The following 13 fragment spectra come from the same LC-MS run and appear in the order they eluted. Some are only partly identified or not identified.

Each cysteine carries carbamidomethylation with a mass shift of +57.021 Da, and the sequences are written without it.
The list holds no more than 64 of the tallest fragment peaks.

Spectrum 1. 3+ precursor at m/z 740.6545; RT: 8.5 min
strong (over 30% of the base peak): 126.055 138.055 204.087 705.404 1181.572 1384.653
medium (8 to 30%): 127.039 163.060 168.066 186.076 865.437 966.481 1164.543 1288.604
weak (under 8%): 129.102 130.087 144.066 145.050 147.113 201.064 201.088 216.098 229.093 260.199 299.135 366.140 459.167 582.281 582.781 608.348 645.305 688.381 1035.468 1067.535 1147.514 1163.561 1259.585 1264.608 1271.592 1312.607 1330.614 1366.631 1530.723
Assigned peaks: y1 at 147.113; y2 at 260.199; y5 at 608.348; y6 at 705.404; y7 at 865.437; y8 at 966.481; y9 at 1067.535; b2 at 216.098; b9 at 1035.468; y1-H2O at 129.102; y1-NH3 at 130.087; y6-NH3 at 688.381; b3-H2O at 299.135; b4-H2O at 459.167; ox HexNAc fragment at 138.055; ox HexNAc fragment at 144.066; ox HexNAc-2H2O at 168.066; ox HexNAc-H2O at 186.076; ox HexNAc at 204.087; ox HexHexNAc at 366.140; Y0 at 1181.572; Y1 at 1384.653; Y1+Fuc at 1530.723
Likeliest peptide: N[Glycan:HexNAc2Hex3Fuc1]TTCPPNHLK
Conf.: 0.90

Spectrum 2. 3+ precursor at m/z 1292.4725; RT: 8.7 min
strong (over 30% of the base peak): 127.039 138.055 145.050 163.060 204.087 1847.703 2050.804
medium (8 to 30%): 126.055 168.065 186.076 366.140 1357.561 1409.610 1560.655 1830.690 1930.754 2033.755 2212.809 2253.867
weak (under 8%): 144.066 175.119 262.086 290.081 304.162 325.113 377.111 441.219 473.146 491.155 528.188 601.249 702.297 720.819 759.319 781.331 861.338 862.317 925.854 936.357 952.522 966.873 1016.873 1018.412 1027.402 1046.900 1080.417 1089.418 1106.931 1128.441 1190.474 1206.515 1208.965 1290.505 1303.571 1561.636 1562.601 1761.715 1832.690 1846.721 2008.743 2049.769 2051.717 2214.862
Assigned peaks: y1 at 175.119; y2 at 304.162; y3 at 441.219; y4 at 601.249; y5 at 702.297; y6 at 759.319; y11 at 1357.561; b2 at 290.081; b3 at 377.111; b4 at 491.155; b9 at 1089.418; b4-H2O at 473.146; a2 at 262.086; ox HexNAc fragment at 138.055; ox HexNAc fragment at 144.066; ox HexNAc-2H2O at 168.065; ox HexNAc-H2O at 186.076; ox HexNAc at 204.087; ox HexHexNAc at 366.140; ox Hex2HexNAc at 528.188; Y0 at 1847.703; Y1 at 2050.804; Y2 at 2253.867
Likeliest peptide: CESNPCLNN[Glycan:HexNAc2Hex10]GTCHER with an M+1 precursor
Conf.: 0.90

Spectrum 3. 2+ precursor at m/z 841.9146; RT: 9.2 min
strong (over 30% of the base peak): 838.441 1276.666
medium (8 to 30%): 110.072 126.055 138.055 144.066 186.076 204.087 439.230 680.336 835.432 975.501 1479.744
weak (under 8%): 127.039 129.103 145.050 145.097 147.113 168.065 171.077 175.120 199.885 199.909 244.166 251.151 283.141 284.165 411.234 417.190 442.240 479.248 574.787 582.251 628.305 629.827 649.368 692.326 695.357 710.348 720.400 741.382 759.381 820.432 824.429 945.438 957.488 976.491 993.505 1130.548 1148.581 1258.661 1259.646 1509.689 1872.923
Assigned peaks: y1 at 147.113; y4 at 442.240; y6 at 628.305; y7 at 741.382; y8 at 838.441; y9 at 975.501; b4 at 439.230; b6 at 649.368; b7 at 720.400; b8 at 835.432; b10 at 993.505; b11 at 1130.548; y1-H2O at 129.103; y8-H2O at 820.432; y9-H2O at 957.488; y9-H2O(2+) at 479.248; b2-H2O at 171.077; b3-H2O at 284.165; a4 at 411.234; ox HexNAc fragment at 138.055; ox HexNAc fragment at 144.066; ox HexNAc-2H2O at 168.065; ox HexNAc-H2O at 186.076; ox HexNAc at 204.087; Y0 at 1276.666; Y1 at 1479.744; internal IH at 251.151; Imm-H at 110.072
Likeliest peptide: STIHPLADTGHK and O-linked sugar of composition HexNAc2 (+406.159 Da), position not fixed by the fragments
Conf.: 0.90

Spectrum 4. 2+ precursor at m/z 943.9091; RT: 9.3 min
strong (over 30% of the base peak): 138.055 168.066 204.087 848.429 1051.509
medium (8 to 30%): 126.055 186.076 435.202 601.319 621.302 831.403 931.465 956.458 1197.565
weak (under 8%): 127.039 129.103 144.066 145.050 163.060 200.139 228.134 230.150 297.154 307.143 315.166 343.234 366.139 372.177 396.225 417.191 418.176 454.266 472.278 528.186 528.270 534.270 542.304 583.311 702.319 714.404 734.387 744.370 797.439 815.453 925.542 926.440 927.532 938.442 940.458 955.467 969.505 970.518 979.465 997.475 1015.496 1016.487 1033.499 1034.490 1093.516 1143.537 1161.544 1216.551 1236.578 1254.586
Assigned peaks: y2 at 307.143; y3 at 435.202; y4 at 534.270; y5 at 621.302; y6 at 734.387; b2 at 228.134; b3 at 315.166; b6 at 702.319; y1-H2O at 129.103; y3-H2O at 417.191; y3-NH3 at 418.176; b3-H2O at 297.154; b4-H2O at 396.225; a2 at 200.139; ox HexNAc fragment at 138.055; ox HexNAc fragment at 144.066; ox HexNAc-2H2O at 168.066; ox HexNAc-H2O at 186.076; ox HexNAc at 204.087; ox HexHexNAc at 366.139; Y0 at 848.429; Y1 at 1051.509; Y1+Fuc at 1197.565; Y2 at 1254.586
Likeliest peptide: N[Glycan:HexNAc2Hex3Fuc1]ISVQCK
Conf.: 0.90

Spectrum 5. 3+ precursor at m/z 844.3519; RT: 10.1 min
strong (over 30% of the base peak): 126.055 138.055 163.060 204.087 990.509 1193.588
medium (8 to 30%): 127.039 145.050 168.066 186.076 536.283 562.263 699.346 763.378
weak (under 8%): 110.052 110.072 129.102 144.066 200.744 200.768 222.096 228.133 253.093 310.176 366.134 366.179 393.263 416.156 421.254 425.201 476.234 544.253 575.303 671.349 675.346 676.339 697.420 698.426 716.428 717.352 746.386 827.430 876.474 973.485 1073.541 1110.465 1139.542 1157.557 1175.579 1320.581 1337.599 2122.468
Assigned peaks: y4 at 476.234; y5 at 575.303; y6 at 676.339; y7 at 763.378; y8 at 876.474; b2 at 228.133; y1-H2O at 129.102; ox HexNAc fragment at 138.055; ox HexNAc fragment at 144.066; ox HexNAc-2H2O at 168.066; ox HexNAc-H2O at 186.076; ox HexNAc at 204.087; ox HexHexNAc at 366.134; Y0 at 990.509; Y1 at 1193.588
Likeliest peptide: N[Glycan:HexNAc2Hex7]LSTVEEAK
Conf.: 0.90

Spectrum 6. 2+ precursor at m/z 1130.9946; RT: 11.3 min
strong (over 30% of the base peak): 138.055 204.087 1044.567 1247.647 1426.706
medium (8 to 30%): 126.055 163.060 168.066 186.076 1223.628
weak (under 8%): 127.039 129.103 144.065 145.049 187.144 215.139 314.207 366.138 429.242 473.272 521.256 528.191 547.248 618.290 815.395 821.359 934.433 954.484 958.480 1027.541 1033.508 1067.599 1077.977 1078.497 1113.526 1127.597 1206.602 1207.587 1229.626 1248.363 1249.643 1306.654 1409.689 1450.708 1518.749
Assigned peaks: y5 at 547.248; y6 at 618.290; b2 at 215.139; b3 at 314.207; y1-H2O at 129.103; a2 at 187.144; ox HexNAc fragment at 138.055; ox HexNAc fragment at 144.065; ox HexNAc-2H2O at 168.066; ox HexNAc-H2O at 186.076; ox HexNAc at 204.087; ox HexHexNAc at 366.138; ox Hex2HexNAc at 528.191; Y0 at 1044.567; Y1 at 1247.647; Y2 at 1450.708
Likeliest peptide: TIVLANDGN[Glycan:HexNAc2Hex5]K
Conf.: 0.90

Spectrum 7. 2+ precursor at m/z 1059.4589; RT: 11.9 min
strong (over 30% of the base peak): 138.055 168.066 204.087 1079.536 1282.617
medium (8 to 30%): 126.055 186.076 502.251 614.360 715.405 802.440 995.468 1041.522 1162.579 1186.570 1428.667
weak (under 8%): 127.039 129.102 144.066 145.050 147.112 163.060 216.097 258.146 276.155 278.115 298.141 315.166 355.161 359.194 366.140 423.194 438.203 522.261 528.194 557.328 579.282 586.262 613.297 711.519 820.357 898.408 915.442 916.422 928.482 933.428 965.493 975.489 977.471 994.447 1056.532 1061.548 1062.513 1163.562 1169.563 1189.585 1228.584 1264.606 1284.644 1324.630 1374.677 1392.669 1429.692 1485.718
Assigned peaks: y1 at 147.112; y5 at 557.328; y6 at 614.360; y7 at 715.405; y8 at 802.440; y9 at 965.493; b2 at 278.115; b8 at 820.357; b9 at 933.428; y1-H2O at 129.102; b9-NH3 at 916.422; ox HexNAc fragment at 138.055; ox HexNAc fragment at 144.066; ox HexNAc-2H2O at 168.066; ox HexNAc-H2O at 186.076; ox HexNAc at 204.087; ox HexHexNAc at 366.140; ox Hex2HexNAc at 528.194; Y0 at 1079.536; Y1 at 1282.617; Y1+Fuc at 1428.667; Y2 at 1485.718; internal PEA at 298.141; internal GPEA at 355.161
Likeliest peptide: N[Glycan:HexNAc2Hex3Fuc1]YSTGPEAIK
Conf.: 0.90

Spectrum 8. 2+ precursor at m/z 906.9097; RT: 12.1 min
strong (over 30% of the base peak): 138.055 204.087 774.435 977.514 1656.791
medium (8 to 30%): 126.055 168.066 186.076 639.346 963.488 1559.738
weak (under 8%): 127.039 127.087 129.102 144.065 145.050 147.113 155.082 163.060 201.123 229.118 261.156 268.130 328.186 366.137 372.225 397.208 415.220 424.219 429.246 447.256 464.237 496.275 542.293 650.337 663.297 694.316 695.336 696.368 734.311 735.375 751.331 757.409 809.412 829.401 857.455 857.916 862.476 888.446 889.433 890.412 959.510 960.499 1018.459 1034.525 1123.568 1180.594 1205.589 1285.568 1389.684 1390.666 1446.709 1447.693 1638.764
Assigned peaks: y1 at 147.113; y2 at 261.156; y4 at 447.256; b2 at 229.118; b3 at 328.186; b4 at 415.220; y1-H2O at 129.102; y4-H2O at 429.246; b4-H2O at 397.208; b5-H2O at 496.275; a2 at 201.123; ox HexNAc fragment at 138.055; ox HexNAc fragment at 144.065; ox HexNAc-2H2O at 168.066; ox HexNAc-H2O at 186.076; ox HexNAc at 204.087; ox HexHexNAc at 366.137; Y0 at 774.435; Y1 at 977.514; Y1+Fuc at 1123.568; Y2 at 1180.594
Likeliest peptide: DLVSVN[Glycan:HexNAc2Hex3Fuc1]K
Conf.: 0.90

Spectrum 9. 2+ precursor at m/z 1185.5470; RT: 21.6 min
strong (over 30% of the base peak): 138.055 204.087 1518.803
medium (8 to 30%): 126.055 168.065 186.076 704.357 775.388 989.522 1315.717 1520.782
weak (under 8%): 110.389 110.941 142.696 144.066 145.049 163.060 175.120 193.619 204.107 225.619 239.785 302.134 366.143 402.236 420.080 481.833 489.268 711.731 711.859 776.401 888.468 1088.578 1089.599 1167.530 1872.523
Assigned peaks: y4 at 489.268; y6 at 704.357; y7 at 775.388; y8 at 888.468; y9 at 989.522; y10 at 1088.578; ox HexNAc fragment at 138.055; ox HexNAc fragment at 144.066; ox HexNAc-2H2O at 168.065; ox HexNAc-H2O at 186.076; ox HexNAc at 204.087; ox HexHexNAc at 366.143; Y0 at 1315.717; Y1 at 1518.803
Likeliest peptide: IN[Glycan:HexNAc2Hex4]VTLASQQVDK
Conf.: 0.90

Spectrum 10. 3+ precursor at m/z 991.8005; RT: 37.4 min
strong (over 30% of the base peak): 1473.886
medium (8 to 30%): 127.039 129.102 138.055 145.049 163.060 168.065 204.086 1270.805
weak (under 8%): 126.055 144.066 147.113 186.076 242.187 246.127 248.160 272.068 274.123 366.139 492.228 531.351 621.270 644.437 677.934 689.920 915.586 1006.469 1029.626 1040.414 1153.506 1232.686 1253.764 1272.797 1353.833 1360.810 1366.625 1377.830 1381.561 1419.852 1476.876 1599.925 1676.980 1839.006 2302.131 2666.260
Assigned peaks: y1 at 147.113; y5 at 531.351; y6 at 644.437; y9 at 915.586; y10 at 1029.626; b2 at 242.187; y1-H2O at 129.102; ox HexNAc fragment at 138.055; ox HexNAc fragment at 144.066; ox HexNAc-2H2O at 168.065; ox HexNAc-H2O at 186.076; ox HexNAc at 204.086; ox HexHexNAc at 366.139; Y0 at 1270.805; Y1 at 1473.886; Y2 at 1676.980; Y3 at 1839.006
Likeliest peptide: IKN[Glycan:HexNAc2Hex8]GTLLGLTLK
Conf.: 0.90

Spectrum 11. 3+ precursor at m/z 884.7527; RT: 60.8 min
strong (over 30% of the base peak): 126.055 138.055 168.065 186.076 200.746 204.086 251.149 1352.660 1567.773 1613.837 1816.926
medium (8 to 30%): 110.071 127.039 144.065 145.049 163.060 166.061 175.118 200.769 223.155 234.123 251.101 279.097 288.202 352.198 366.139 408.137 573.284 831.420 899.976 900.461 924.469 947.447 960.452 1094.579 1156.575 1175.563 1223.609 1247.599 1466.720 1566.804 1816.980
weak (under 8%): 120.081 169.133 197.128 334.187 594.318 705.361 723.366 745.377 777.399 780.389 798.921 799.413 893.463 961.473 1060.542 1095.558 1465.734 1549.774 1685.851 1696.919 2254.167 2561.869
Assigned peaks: nothing assigned
Likeliest peptide: no confident match

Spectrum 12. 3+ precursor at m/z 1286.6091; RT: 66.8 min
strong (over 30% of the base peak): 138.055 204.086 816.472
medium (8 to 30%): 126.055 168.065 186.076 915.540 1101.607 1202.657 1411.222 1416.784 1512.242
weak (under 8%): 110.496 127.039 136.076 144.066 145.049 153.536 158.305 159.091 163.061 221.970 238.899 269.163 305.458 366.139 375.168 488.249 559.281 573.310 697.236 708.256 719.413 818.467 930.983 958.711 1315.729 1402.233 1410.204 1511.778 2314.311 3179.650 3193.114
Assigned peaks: nothing assigned
Likeliest peptide: unknown

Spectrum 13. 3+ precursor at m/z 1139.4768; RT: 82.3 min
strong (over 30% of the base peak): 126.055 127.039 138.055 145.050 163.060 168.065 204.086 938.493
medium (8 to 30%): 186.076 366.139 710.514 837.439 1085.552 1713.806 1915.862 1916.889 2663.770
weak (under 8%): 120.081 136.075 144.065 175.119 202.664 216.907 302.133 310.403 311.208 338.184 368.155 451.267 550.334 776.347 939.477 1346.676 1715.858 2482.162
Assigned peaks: y1 at 175.119; y2 at 338.184; y3 at 451.267; y4 at 550.334; y7 at 837.439; y8 at 938.493; y9 at 1085.552; y11 at 1346.676; b3 at 368.155; b6 at 776.347; ox HexNAc fragment at 138.055; ox HexNAc fragment at 144.065; ox HexNAc-2H2O at 168.065; ox HexNAc-H2O at 186.076; ox HexNAc at 204.086; ox HexHexNAc at 366.139; Y0 at 1713.806; Y1 at 1916.889; Imm-F at 120.081; Imm-Y at 136.075
Likeliest peptide: FGYFN[Glycan:HexNAc2Hex8]FTSAEVLYR
Conf.: 0.90

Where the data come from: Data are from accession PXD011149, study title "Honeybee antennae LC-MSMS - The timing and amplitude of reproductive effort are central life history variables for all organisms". The sample is from Apis mellifera. Nurse bee antennae homogenized in liquid nitrogen, urea/thiourea/CHAPS lysis, trypsin digestion, high pH reversed-phase fractionation into 7 fractions; nano-LC-MS/MS on Q Exactive HF with EASY-nLC 1200; label-free quantification in PEAKS. Proteolysis: trypsin.